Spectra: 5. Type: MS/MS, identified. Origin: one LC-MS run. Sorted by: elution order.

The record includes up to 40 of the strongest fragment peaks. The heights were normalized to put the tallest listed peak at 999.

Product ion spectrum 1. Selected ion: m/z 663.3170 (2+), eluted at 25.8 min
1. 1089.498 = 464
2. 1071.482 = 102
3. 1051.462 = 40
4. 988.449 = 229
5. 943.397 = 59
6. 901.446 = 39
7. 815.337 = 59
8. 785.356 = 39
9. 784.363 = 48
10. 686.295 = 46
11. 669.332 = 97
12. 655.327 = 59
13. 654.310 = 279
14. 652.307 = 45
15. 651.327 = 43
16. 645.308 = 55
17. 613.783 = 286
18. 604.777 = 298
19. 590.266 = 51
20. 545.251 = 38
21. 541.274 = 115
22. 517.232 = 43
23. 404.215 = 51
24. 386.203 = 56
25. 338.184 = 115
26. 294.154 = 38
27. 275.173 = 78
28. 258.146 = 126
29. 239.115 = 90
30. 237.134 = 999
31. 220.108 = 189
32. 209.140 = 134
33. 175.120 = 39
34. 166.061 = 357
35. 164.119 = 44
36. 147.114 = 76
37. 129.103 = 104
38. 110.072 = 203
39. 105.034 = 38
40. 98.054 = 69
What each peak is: [(147.11, "y1"), (275.17, "y2"), (404.22, "y3"), (541.27, "y4"), (669.33, "y5"), (784.36, "y6"), (988.45, "y8"), (1089.50, "y9"), (545.25, "y9^2"), (613.78, "y10^2"), (237.13, "b2"), (338.18, "b3"), (785.36, "b7"), (1051.46, "b9"), (590.27, "b10^2"), (129.10, "y1-18"), (258.15, "y2-17"), (386.20, "y3-18"), (651.33, "y5-18"), (652.31, "y5-17"), (1071.48, "y9-18"), (604.78, "y10-18^2"), (517.23, "b9-18^2"), (209.14, "a2"), (654.31, "prec-18^2"), (239.12, "internal-HT"), (110.07, "immonium H")]
Peptide call: VHTGFDQHEQK - secure
Modified residues: none
Formula: C57H84N18O19
Theoretical neutral mass: 1324.6160 Da
Bond coverage: 9 of 10

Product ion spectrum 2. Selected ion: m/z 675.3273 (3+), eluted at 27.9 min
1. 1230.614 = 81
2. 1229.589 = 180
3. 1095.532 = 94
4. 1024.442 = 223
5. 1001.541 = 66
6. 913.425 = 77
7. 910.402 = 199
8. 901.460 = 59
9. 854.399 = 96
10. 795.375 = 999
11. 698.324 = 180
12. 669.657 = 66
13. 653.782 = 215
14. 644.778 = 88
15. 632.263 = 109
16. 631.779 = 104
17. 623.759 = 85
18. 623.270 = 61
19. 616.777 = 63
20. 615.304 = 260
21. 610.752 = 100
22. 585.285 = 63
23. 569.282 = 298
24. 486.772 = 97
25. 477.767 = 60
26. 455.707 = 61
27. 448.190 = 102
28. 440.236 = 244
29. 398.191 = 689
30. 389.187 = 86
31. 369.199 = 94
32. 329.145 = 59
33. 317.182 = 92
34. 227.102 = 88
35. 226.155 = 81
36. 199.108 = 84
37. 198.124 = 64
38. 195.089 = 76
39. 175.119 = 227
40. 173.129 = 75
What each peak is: [(175.12, "y1"), (369.20, "y3"), (440.24, "y4"), (569.28, "y5"), (698.32, "y6"), (795.38, "y7"), (398.19, "y7^2"), (910.40, "y8"), (455.71, "y8^2"), (1024.44, "y9"), (854.40, "y15^2"), (317.18, "b3"), (901.46, "b8"), (615.30, "b11^2"), (389.19, "y7-18^2"), (198.12, "b2-18"), (199.11, "b2-17"), (669.66, "prec-17^3"), (195.09, "internal-GH"), (226.16, "internal-PK"), (227.10, "internal-PE"), (329.15, "internal-VND"), (585.29, "internal-PKEET")]
Peptide call: KSTPKEETVNDPEEAGHR - secure
Modified residues: none
Formula: C83H134N26O33
Theoretical neutral mass: 2022.9607 Da
Bond coverage: 10 of 17

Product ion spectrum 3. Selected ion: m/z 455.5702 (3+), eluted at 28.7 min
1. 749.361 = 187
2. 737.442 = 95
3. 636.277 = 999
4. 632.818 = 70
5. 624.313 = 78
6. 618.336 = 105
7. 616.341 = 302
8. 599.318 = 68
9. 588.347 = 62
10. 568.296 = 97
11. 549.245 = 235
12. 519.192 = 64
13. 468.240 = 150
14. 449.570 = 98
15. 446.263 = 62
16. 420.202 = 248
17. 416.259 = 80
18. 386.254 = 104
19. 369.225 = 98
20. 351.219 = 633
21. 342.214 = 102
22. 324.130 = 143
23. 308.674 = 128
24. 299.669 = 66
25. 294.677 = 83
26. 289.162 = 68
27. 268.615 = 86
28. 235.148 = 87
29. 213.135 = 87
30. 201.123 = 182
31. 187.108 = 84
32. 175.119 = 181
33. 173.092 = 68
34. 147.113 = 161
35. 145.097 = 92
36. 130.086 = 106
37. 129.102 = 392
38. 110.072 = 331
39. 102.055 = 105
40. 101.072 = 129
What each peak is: [(175.12, "y1"), (289.16, "y2"), (420.20, "y3"), (549.25, "y4"), (636.28, "y5"), (749.36, "y6"), (386.25, "b3"), (616.34, "b5"), (308.67, "b5^2"), (369.23, "b3-17"), (235.15, "b4-18^2"), (599.32, "b5-17"), (299.67, "b5-18^2"), (588.35, "a5"), (449.57, "prec-18^3"), (201.12, "internal-IS"), (102.06, "immonium E")]
Peptide call: RTKTEISEMNR - secure
Modified residues: none
Formula: C54H97N19O20S
Theoretical neutral mass: 1363.6878 Da
Bond coverage: 7 of 10

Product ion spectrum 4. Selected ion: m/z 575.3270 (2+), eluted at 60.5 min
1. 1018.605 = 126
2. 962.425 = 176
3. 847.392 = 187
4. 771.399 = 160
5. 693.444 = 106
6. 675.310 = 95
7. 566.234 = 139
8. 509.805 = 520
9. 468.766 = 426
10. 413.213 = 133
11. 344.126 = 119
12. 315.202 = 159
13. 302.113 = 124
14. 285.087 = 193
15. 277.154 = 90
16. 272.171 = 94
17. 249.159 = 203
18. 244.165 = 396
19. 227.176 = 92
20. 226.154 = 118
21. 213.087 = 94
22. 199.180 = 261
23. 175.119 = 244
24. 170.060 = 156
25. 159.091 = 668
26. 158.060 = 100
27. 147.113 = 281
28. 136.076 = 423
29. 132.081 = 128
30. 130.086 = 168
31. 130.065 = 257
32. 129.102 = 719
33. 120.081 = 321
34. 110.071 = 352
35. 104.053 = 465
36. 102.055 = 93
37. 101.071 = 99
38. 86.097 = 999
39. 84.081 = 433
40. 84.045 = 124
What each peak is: [(147.11, "y1"), (244.17, "y2"), (315.20, "y3"), (693.44, "y6"), (1018.61, "y9"), (509.81, "y9^2"), (344.13, "b3"), (129.10, "y1-18"), (130.09, "y1-17"), (226.15, "y2-18"), (84.08, "immonium K-17"), (86.10, "immonium L/I"), (104.05, "immonium M"), (110.07, "immonium H")]
Peptide call: MPDLHLKAPK - secure
Modified residues: none
Formula: C52H88N14O13S
Theoretical neutral mass: 1148.6376 Da
Bond coverage: 6 of 9
Probably mixed in: WDTAFDHEK [z=2] - b2 302.11, y3 413.21, y5 675.31, y7 847.39, y8 962.43

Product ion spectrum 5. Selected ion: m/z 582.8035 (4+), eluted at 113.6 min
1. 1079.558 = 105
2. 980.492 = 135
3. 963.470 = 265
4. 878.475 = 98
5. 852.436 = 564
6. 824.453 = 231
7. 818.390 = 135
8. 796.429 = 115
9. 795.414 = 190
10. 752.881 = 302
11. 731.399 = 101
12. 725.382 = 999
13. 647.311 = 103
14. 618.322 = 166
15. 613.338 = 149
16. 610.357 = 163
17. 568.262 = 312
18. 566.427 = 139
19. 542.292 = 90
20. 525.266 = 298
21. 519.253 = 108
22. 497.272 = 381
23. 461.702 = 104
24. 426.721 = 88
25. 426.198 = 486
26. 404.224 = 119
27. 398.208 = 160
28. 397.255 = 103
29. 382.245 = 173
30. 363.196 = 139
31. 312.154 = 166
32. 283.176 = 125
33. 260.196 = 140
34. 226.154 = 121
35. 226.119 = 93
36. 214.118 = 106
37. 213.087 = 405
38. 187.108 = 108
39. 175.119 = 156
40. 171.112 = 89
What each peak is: [(260.20, "y2"), (397.26, "y3"), (795.41, "y6"), (398.21, "y6^2"), (852.44, "y7"), (426.72, "y7^2"), (980.49, "y8"), (1079.56, "y9"), (752.88, "y13^2"), (283.18, "b3"), (382.25, "b4"), (497.27, "b5"), (610.36, "b6"), (725.38, "b7"), (363.20, "b7^2"), (824.45, "b8"), (963.47, "y8-17"), (213.09, "internal-PD"), (214.12, "internal-VN"), (226.15, "internal-PK"), (312.15, "internal-DVP"), (426.20, "internal-PDVN"), (525.27, "internal-PDVNV")]
Peptide call: GPKVDIDVPDVNVQGPDWHLK - secure
Modified residues: none
Formula: C105H162N28O32
Theoretical neutral mass: 2327.1910 Da
Bond coverage: 12 of 20

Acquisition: Species listed for the study: Homo sapiens and Mus musculus. Proteins were proteolysed with trypsin. Measurements were performed with Q Exactive as the instrument.